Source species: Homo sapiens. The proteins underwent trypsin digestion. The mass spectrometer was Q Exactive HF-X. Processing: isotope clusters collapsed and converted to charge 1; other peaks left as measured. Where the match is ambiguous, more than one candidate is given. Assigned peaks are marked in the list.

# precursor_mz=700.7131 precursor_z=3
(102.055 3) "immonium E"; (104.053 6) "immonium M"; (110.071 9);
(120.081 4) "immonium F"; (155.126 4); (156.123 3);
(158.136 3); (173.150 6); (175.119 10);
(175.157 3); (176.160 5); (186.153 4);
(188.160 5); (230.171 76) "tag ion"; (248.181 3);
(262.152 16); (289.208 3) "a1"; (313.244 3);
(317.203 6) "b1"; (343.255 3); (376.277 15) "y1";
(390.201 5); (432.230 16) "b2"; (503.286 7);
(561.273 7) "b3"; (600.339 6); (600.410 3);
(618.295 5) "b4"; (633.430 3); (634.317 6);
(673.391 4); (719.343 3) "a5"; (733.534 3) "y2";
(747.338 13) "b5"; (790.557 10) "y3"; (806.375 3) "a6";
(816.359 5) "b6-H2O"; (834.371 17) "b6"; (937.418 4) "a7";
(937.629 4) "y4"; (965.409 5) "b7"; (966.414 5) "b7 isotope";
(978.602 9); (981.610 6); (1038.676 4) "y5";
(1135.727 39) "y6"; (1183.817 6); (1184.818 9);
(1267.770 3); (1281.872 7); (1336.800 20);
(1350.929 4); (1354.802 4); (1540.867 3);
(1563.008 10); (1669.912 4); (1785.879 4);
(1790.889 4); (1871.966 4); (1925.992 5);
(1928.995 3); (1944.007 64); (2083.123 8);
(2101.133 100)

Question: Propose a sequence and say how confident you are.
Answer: [+229.1629]-SDEGESMPTFGK[+229.1629]K[+229.1629] [high, 99%]

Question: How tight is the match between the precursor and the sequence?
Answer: A theoretical m/z of 700.7132 puts the error at -0.1 ppm.